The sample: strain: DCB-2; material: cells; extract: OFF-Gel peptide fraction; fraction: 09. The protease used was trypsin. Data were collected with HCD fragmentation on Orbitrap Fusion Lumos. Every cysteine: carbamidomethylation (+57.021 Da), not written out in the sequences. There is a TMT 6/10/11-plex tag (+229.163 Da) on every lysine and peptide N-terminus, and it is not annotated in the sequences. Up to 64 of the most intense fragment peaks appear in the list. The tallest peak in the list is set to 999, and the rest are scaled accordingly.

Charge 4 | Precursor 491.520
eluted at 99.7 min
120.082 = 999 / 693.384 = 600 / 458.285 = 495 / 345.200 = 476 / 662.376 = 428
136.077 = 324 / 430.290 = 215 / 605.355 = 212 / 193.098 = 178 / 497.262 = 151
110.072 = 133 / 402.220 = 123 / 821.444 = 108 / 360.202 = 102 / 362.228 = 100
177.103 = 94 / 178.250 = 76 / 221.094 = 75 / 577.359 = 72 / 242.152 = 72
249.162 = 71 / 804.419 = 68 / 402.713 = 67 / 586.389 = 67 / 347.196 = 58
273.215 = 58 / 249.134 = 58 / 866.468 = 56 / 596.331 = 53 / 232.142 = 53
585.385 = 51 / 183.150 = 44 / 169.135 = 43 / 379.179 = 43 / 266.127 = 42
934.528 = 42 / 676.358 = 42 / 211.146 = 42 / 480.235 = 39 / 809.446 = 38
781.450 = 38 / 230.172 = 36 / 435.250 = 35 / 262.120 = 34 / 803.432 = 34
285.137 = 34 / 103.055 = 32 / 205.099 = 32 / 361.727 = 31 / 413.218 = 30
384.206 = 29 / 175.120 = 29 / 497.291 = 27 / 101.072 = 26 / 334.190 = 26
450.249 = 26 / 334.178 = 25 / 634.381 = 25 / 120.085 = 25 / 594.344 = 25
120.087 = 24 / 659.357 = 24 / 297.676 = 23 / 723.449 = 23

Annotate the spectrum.
101.072 is imm Q, 110.072 is imm H, 120.082 is imm F, 136.077 is imm Y, 175.120 is y1, 177.103 is internal FG-CO, 193.098 is internal GY-CO, 205.099 is internal FG, 221.094 is internal GY, 230.172 is intact tag, 232.142 is y2, 242.152 is internal IQ, 249.134 is y4 2+, 262.120 is internal GFG, 266.127 is internal HQ, 334.178 is internal GYI, 334.190 is internal PVH, 345.200 is b1, 347.196 is y6 2+, 360.202 is y3, 402.713 is y7-NH3 2+, 430.290 is a2, 458.285 is b2, 480.235 is y4-NH3, 497.262 is y4, 577.359 is a3, 596.331 is y5, 605.355 is b3, 634.381 is a4, 662.376 is b4, 676.358 is y6-NH3, 693.384 is y6, 781.450 is a5, 804.419 is y7-NH3, 809.446 is b5, 821.444 is y7, 866.468 is b6, 934.528 is y8

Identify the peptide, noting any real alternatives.
#1 DIFGFGYIQPVHQGR (99%)

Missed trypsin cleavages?
Zero missed sites.

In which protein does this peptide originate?
Tryptophanase (tnaA, Q24Q61), residues 93 to 107.